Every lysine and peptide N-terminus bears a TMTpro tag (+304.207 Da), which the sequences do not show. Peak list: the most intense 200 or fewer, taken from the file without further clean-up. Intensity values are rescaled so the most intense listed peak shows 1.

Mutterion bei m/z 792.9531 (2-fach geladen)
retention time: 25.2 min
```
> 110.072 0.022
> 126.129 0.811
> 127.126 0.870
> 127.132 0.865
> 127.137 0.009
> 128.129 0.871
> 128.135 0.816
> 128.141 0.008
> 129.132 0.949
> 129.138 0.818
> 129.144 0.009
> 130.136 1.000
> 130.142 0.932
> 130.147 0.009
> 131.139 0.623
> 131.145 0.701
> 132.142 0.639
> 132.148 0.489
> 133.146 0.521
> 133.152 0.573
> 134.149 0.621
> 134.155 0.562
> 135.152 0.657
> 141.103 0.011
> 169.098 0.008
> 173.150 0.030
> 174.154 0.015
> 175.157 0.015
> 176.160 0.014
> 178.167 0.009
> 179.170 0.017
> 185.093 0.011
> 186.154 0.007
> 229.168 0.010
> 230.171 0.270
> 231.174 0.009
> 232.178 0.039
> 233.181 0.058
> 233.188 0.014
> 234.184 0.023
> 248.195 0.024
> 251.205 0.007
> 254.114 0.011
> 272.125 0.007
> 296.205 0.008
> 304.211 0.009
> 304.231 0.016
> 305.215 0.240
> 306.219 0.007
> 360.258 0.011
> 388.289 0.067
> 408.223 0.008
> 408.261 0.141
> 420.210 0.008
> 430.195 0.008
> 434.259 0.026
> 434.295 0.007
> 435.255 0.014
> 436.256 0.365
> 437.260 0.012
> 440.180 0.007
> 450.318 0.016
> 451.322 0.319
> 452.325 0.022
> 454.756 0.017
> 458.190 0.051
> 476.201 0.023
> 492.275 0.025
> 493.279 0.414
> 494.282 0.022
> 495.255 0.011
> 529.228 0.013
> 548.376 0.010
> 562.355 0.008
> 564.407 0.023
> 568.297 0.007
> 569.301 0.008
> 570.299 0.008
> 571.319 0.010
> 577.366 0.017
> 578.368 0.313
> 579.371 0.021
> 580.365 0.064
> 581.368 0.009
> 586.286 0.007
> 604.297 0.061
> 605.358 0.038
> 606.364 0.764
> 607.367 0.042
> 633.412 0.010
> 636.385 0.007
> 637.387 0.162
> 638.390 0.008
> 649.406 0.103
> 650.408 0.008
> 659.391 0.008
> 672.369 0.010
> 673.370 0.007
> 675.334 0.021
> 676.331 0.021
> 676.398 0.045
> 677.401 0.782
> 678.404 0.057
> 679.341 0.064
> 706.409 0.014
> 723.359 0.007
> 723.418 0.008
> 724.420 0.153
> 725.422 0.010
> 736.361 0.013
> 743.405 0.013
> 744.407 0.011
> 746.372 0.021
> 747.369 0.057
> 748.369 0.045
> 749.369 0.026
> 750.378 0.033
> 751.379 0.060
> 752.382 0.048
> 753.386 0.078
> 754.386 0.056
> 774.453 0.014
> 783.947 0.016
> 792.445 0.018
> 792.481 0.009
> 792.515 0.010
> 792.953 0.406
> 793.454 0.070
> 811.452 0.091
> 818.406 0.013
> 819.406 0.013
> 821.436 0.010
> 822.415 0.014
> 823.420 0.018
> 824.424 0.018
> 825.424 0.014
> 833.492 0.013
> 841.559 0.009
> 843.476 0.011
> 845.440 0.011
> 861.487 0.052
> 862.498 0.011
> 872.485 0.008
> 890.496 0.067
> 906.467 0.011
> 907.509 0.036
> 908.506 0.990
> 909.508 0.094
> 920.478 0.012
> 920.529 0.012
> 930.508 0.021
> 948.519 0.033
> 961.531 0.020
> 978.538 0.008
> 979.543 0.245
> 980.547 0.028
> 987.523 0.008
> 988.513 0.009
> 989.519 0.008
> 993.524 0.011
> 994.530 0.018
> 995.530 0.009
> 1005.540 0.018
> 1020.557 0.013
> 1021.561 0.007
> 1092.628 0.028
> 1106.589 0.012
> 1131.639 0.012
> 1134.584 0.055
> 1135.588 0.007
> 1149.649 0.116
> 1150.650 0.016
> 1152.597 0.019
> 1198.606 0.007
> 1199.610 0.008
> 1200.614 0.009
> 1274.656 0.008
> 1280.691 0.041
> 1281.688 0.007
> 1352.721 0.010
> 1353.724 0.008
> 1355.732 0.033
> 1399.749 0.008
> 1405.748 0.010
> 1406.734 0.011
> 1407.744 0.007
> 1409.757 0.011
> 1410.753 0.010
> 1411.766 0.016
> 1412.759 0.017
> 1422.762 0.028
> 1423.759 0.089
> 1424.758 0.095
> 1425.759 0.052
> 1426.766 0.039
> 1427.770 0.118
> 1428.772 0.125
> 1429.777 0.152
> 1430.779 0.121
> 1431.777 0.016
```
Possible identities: {"MGLAPSSGEK": 0.99}
Chemical formula: C56[13C]14H119N13[15N]4O21S | Matched intensity: 87% | Order taken from the database: none
Assignments:
130.136 → tag reporter
908.506 → y6
129.132 → tag reporter
130.142 → tag reporter
128.129 → tag reporter
127.126 → tag reporter
127.132 → tag reporter
129.138 → tag reporter
128.135 → tag reporter
126.129 → tag reporter
677.401 → b4
606.364 → b3
131.145 → tag reporter
135.152 → tag reporter
132.142 → tag reporter
131.139 → tag reporter
134.149 → tag reporter
133.152 → tag reporter
134.155 → tag reporter
133.146 → tag reporter
132.148 → tag reporter
493.279 → b2
792.953 → prec++
436.256 → b1
451.322 → y1
578.368 → a3
979.543 → y7
305.215 → intact tag
637.387 → y3
724.420 → y4
408.261 → a1
1149.649 → y9
649.406 → a4
909.508 → y6 13C
811.452 → y5
793.454 → prec++ 13C
890.496 → y6-H2O
580.365 → y2
678.404 → b4 13C
1134.584 → b9
861.487 → b6
458.190 → internal-PSSGE
607.367 → b3 13C
948.519 → b7
1092.628 → y8
980.547 → y7 13C
494.282 → b2 13C
452.325 → y1 13C
930.508 → b7-H2O
579.371 → a3 13C
961.531 → y7-H2O
1005.540 → b8
454.756 → y6++
1150.650 → y9 13C
783.947 → prec-H2O++
706.409 → y4-H2O
774.453 → b5
833.492 → a6
920.529 → a7
1131.639 → y9-H2O
1106.589 → a9
437.260 → b1 13C
141.103 → internal-AP-CO
254.114 → internal-PSS-H2O
862.498 → b6 13C
843.476 → b6-H2O
185.093 → internal-PS
725.422 → y4 13C
129.144 → tag reporter
130.147 → tag reporter
127.137 → tag reporter
581.368 → y2 13C
659.391 → b4-H2O
987.523 → b8-H2O
638.390 → y3 13C
562.355 → y2-H2O
169.098 → internal-AP
128.141 → tag reporter
650.408 → a4 13C
306.219 → intact tag 13C
1135.588 → b9 13C
434.295 → y1-NH3
272.125 → internal-PSS

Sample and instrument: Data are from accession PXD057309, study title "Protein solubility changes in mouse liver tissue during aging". The sample was sourced from Mus musculus. The sample: run type: fraction series; material: liver; fraction: 48. Protease used: trypsin. Fragmentation was carried out by HCD, with Orbitrap Exploris 480 as the instrument.